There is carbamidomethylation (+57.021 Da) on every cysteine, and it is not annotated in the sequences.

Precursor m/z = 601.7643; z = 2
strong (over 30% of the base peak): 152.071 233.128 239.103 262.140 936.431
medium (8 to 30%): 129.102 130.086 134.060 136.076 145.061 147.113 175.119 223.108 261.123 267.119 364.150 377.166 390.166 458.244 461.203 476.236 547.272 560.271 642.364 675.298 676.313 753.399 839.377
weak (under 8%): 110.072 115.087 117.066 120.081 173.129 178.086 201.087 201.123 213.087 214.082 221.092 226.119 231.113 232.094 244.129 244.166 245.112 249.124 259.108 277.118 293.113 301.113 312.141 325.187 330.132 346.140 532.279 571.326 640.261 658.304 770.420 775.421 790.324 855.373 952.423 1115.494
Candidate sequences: {"SYP[Oxidation]YEAVDDK": "tentative"}
Measured neutral mass: 1201.514 Da
Ion assignments: y1-H2O 129.10; y1-NH3 130.09; Y immonium 136.08; y1 147.11; a2 223.11; y2-H2O 244.13; y2-NH3 245.11; y2 262.14; int VDD 330.13; b3-H2O 346.14; b3 364.15; y3 377.17; y4 476.24; y5 547.27; y6-H2O 658.30; y6 676.31; y7 839.38; y8 952.42; y9 1115.49

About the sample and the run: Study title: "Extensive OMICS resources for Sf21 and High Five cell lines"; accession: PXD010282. The study covers Spodoptera frugiperda and Trichoplusia ni. Experimental condition: strain: Sf21; material: cells; extract: tryptic peptides, high pH reversed-phase prefractionated; method: MaxQuant Andromeda peak list, HCD FTMS. The protease used was trypsin. The peak lists were processed by MaxQuant, which moves fragments of known charge to their 1+ m/z.